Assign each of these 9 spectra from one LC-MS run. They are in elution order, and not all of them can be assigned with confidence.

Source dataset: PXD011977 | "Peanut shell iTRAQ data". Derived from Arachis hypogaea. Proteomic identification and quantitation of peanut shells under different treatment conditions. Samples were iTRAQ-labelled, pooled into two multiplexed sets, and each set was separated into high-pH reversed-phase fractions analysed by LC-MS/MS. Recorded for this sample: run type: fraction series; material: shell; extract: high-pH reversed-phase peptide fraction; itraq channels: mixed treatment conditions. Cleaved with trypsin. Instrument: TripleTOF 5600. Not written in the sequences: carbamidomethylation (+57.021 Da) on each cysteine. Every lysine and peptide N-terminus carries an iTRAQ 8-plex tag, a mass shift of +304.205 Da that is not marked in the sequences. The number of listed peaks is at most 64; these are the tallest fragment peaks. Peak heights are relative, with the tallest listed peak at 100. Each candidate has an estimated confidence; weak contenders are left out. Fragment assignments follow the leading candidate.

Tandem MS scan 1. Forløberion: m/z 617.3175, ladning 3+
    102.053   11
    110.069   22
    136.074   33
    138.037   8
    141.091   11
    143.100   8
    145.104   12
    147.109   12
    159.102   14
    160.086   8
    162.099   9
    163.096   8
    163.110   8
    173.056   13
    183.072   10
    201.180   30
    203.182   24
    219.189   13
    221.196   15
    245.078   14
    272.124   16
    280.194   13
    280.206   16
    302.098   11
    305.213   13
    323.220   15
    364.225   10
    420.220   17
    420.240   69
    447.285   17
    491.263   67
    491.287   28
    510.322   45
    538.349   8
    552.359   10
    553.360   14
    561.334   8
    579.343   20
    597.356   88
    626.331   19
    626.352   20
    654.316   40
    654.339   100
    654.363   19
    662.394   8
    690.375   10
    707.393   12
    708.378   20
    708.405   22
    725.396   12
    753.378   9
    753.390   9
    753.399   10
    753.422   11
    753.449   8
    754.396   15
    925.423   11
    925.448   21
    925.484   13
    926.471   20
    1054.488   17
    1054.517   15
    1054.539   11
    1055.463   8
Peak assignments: y4+ (925.484); b1+ (420.240); b3+ (654.339); b4+ (753.399); b6+ (925.448); a3+ (626.352); tag ion (305.213)
Sequences that fit:
1. DFSVDGCQWK | 35%
2. other | 65%

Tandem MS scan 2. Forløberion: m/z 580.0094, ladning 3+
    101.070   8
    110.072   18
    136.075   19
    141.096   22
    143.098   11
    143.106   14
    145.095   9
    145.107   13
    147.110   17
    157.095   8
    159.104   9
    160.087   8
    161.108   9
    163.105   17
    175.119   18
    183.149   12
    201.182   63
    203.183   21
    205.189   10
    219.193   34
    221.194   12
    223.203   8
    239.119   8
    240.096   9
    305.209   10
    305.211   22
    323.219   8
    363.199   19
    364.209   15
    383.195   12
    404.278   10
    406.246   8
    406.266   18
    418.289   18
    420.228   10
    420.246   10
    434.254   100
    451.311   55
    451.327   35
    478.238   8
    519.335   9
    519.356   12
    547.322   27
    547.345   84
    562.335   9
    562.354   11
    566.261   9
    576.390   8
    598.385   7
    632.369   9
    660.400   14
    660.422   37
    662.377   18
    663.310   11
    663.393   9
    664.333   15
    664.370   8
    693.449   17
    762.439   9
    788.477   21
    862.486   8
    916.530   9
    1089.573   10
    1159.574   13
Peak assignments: y1+ (451.311); y3+ (693.449); b1+ (434.254); b2+ (547.345); b3+ (660.422); b4+ (788.477); b5+ (916.530); y2-H2O+ (562.354); a1+ (406.266); a2+ (519.335); Q immonium (101.070); tag ion (305.211)
Sequences that fit:
1. ELLQQEIEK | 85%
2. other | 15%
Formula: C63[13C]14H132N18[15N]2O24

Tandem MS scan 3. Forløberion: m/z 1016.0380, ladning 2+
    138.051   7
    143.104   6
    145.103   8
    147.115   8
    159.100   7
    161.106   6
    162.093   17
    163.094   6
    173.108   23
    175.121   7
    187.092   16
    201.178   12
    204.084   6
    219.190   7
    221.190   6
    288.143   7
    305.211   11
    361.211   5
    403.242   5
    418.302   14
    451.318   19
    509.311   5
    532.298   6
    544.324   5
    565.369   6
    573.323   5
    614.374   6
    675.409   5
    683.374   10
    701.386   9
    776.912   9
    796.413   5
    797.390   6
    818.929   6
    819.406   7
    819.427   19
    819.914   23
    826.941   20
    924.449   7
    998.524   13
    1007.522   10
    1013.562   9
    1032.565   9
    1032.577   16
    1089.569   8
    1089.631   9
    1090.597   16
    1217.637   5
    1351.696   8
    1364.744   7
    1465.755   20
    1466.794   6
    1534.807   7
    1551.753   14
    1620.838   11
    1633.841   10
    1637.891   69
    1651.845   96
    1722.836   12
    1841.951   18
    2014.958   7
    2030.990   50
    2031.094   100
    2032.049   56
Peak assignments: y1+ (451.318); y2+ (614.374); y8+ (1351.696); b1+ (418.302); b2+ (565.369); b5+ (924.449); y6-NH3+ (1090.597); p-NH3++ (1007.522); tag ion (305.211)
Sequences that fit:
1. LFDEDIDQHYK | 65%
2. other | 35%

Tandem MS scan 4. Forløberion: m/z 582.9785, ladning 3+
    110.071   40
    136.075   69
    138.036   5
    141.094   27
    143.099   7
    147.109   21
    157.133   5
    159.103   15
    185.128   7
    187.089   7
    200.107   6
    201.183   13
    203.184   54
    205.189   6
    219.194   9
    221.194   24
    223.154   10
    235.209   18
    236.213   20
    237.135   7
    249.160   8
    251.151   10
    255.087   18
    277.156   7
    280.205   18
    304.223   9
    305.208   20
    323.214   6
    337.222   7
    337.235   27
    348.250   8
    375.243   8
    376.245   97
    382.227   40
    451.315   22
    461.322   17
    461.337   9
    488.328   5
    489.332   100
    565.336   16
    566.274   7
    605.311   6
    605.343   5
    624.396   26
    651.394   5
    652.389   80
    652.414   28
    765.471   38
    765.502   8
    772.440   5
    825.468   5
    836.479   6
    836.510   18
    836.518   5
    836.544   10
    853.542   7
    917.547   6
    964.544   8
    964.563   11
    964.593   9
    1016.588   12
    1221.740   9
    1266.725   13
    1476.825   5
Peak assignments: none
Sequences that fit: no reliable match

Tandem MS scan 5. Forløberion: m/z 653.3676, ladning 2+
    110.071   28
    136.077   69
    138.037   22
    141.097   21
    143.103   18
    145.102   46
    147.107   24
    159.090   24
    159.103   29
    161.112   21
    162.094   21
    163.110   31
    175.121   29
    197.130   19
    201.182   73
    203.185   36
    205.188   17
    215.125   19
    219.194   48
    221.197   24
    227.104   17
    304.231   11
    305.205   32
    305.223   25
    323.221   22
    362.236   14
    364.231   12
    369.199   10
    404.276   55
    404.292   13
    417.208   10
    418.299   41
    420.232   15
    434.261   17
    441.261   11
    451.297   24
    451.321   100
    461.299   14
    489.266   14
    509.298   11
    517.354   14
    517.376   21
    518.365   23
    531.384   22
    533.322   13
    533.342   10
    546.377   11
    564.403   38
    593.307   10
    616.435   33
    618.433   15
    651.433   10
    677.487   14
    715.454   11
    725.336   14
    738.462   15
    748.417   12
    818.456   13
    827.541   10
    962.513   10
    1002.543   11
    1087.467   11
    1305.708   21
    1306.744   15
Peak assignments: none
Sequences that fit: no peptide assigned

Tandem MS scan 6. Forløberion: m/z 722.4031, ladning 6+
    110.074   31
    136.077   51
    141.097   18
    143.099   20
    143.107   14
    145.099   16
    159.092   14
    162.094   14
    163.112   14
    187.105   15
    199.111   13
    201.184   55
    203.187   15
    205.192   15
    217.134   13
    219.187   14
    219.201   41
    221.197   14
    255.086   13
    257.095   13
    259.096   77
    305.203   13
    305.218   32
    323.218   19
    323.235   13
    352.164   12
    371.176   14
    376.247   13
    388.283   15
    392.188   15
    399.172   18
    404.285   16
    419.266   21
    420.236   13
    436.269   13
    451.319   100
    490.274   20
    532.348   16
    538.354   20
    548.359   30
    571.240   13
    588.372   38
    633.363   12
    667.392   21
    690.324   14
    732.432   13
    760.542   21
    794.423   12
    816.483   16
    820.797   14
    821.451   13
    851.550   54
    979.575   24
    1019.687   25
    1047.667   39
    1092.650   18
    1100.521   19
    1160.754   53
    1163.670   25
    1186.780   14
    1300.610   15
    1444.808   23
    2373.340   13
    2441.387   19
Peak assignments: y1+ (451.319); y2+ (588.372); y4+ (816.483); y5++ (490.274); y6+ (1092.650); y7+ (1163.670); y9++ (667.392); b2+ (851.550); b4+ (1047.667); b5+ (1160.754); b16+ (2373.340); b17+++ (820.797); y10-H2O+ (1444.808); H immonium (110.074); Y immonium (136.077)
Sequences that fit:
1. NKPVIPESGYRPPSEISPFYEGLALYDIHK | 90%
Formula: C180[13C]21H310N47[15N]3O55

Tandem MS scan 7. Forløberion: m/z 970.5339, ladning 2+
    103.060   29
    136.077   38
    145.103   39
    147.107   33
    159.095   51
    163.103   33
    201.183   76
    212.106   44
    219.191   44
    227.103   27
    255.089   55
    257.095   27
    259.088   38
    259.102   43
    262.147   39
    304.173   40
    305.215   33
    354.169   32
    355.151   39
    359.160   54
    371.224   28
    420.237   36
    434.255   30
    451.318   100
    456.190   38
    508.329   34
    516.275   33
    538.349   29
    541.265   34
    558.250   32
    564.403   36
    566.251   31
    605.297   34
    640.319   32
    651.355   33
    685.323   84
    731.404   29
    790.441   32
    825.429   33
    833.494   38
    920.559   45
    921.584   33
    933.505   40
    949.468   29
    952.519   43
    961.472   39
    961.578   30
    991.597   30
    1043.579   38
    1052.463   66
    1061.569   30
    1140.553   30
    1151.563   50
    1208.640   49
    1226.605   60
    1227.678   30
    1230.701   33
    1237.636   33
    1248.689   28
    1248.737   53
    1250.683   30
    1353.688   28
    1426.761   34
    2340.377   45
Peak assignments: none
Sequences that fit: no confident match

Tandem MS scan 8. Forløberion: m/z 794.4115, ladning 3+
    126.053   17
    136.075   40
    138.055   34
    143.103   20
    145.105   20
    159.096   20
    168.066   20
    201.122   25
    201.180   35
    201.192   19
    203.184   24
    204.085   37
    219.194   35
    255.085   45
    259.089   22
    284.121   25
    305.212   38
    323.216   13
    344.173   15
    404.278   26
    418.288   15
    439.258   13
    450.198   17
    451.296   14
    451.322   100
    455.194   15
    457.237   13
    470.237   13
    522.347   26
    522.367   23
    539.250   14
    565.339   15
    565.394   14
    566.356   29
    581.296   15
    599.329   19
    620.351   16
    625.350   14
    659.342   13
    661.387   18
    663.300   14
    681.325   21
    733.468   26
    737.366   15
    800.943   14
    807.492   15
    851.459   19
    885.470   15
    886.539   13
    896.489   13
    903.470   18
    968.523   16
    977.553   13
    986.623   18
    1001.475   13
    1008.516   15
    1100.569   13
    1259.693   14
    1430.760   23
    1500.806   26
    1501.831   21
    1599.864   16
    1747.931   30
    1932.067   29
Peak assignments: none
Sequences that fit: unassigned

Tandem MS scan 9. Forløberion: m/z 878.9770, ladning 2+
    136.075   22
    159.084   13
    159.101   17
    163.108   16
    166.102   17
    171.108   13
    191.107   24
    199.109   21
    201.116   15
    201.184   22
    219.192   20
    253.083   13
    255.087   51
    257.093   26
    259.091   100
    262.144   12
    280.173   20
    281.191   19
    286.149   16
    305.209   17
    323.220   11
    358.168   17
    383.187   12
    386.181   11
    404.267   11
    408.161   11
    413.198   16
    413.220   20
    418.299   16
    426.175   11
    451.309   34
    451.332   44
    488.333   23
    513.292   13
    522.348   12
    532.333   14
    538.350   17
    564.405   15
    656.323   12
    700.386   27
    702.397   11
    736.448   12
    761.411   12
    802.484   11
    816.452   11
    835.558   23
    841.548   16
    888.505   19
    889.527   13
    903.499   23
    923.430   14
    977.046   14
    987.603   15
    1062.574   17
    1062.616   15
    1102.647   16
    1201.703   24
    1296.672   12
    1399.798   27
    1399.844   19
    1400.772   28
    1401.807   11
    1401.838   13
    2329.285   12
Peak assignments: none
Sequences that fit: unassigned